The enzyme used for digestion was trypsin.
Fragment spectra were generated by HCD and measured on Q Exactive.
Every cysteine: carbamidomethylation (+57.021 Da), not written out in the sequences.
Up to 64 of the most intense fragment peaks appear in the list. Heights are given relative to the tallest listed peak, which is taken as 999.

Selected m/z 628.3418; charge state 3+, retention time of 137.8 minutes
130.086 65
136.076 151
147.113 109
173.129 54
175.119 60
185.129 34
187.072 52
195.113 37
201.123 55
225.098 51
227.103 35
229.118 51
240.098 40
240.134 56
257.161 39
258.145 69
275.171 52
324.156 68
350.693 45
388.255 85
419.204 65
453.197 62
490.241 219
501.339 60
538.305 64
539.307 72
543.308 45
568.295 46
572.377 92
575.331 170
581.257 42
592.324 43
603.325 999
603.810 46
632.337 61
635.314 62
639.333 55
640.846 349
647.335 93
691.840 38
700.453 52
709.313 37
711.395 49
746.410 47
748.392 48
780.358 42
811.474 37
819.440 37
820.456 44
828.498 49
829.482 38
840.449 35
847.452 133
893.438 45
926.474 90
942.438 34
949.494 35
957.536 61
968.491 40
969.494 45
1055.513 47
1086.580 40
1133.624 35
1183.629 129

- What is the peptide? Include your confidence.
  RFDALPPEEQQALLQK, secure, 99%

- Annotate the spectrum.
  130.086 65 y1-NH3
136.076 151 unassigned
147.113 109 y1
173.129 54 unassigned
175.119 60 unassigned
185.129 34 AL internal
187.072 52 DA internal
195.113 37 PP internal
201.123 55 unassigned
225.098 51 unassigned
227.103 35 PE internal
229.118 51 unassigned
240.098 40 unassigned
240.134 56 unassigned
257.161 39 y2-H2O
258.145 69 y2-NH3
275.171 52 y2
324.156 68 PPE internal
350.693 45 b6²⁺
388.255 85 y3
419.204 65 b3
453.197 62 PPEE internal
490.241 219 b4
501.339 60 y4
538.305 64 unassigned
539.307 72 unassigned
543.308 45 unassigned
568.295 46 unassigned
572.377 92 y5
575.331 170 a5
581.257 42 PPEEQ internal
592.324 43 y10²⁺
603.325 999 b5
603.810 46 unassigned
632.337 61 y11-NH3²⁺
635.314 62 unassigned
639.333 55 unassigned
640.846 349 y11²⁺
647.335 93 unassigned
691.840 38 b12²⁺
700.453 52 unassigned
709.313 37 PPEEQQ internal
711.395 49 unassigned
746.410 47 unassigned
748.392 48 unassigned
780.358 42 unassigned
811.474 37 y7-NH3
819.440 37 unassigned
820.456 44 unassigned
828.498 49 y7
829.482 38 unassigned
840.449 35 unassigned
847.452 133 unassigned
893.438 45 unassigned
926.474 90 b8
942.438 34 unassigned
949.494 35 unassigned
957.536 61 y8
968.491 40 unassigned
969.494 45 unassigned
1055.513 47 b9
1086.580 40 y9
1133.624 35 unassigned
1183.629 129 y10

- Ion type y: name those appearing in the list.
  y1, y2, y3, y4, y5, y7, y8, y9, y10 and y11.